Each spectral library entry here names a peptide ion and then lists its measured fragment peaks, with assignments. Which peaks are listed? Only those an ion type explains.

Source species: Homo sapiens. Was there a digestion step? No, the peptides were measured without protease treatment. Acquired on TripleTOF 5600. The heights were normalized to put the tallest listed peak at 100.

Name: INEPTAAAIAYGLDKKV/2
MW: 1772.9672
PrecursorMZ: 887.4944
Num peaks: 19
211.108 19 b2-NH3
228.134 48 b2
246.180 23 y2
357.179 31 b3
374.279 24 y3
489.304 15 y4
659.404 30 y6
768.379 10 b8
822.474 9 y7
893.506 29 y8
1006.591 10 y9
1077.633 24 y10
1148.663 28 y11
1219.699 10 y12
1320.762 15 y13
1417.809 45 y14
1528.854 10 y15-H2O
1660.917 10 y16
1773.985 100 precursor
Confidence: confident